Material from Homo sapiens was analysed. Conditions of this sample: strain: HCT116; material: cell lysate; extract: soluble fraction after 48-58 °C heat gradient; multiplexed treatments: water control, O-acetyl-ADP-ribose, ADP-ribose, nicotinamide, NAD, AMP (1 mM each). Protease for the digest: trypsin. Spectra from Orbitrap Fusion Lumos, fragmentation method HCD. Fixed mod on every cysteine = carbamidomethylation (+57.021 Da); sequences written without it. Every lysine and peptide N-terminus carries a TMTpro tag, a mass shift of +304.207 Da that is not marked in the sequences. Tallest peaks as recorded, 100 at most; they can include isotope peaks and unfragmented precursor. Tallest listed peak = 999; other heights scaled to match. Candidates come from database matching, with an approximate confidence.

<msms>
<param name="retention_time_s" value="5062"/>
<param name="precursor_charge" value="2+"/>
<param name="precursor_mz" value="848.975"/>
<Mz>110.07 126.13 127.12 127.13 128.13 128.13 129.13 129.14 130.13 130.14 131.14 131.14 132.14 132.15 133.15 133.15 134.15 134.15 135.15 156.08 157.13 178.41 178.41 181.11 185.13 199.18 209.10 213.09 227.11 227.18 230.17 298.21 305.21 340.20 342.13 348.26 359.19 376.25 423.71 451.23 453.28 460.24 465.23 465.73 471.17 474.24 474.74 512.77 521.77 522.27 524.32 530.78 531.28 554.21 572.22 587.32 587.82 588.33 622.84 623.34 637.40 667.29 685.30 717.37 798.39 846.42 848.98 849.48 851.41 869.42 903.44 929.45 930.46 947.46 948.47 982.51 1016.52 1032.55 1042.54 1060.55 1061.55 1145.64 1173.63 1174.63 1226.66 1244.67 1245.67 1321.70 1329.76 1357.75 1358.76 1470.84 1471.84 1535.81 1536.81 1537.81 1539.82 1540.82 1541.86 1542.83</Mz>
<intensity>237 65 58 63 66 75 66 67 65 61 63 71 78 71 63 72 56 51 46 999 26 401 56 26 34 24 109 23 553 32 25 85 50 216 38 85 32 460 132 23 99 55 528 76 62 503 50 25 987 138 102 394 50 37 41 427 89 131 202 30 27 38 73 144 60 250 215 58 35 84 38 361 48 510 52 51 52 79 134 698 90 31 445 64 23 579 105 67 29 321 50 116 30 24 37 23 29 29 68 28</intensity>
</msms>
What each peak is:
110.07 → H immonium
126.13 → tag reporter
127.12 → tag reporter
127.13 → tag reporter
128.13 → tag reporter
128.13 → tag reporter
129.13 → tag reporter
129.14 → tag reporter
130.13 → tag reporter
130.14 → tag reporter
131.14 → tag reporter
131.14 → tag reporter
132.14 → tag reporter
132.15 → tag reporter
133.15 → tag reporter
133.15 → tag reporter
134.15 → tag reporter
134.15 → tag reporter
135.15 → tag reporter
156.08 → y1
157.13 → IA-CO internal
185.13 → IA internal
199.18 → LI-CO internal
209.10 → y2-H2O
213.09 → PD internal
227.11 → y2
227.18 → LI internal
298.21 → LIA internal
305.21 → whole tag
340.20 → y3
342.13 → PDE internal
348.26 → a1
376.25 → b1
453.28 → y4
471.17 → PDEE internal
524.32 → y5
572.22 → PDEET internal
588.33 → b3
637.40 → y6
685.30 → PDEETL internal
717.37 → b4
846.42 → b5
848.98 → p^2
849.48 → p^2 13C
929.45 → b6-H2O
930.46 → b6-H2O 13C
947.46 → b6
948.47 → b6 13C
1032.55 → a7
1042.54 → b7-H2O
1060.55 → b7
1061.55 → b7 13C
1145.64 → a8
1173.63 → b8
1174.63 → b8 13C
1226.66 → b9-H2O
1244.67 → b9
1245.67 → b9 13C
1321.70 → y12
1329.76 → a10
1357.75 → b10
1358.76 → b10 13C
1470.84 → b11
1471.84 → b11 13C
Best hit: APDEETLIALLAH
ID confidence: firm, 99%
Mods: only the fixed ones | Molecular formula: C70[13C]7H126N16[15N]2O24 | Monoisotopic mass: 1695.9368 Da | Matched intensity: 65% | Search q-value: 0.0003 | From protein: Peptidyl-tRNA hydrolase 2, mitochondrial (PTRH2, Q9Y3E5) | Position in protein: 120-132 | Species: Homo sapiens | Measured neutral mass: 1695.935 Da | Residues the ladder does not order: P2-D3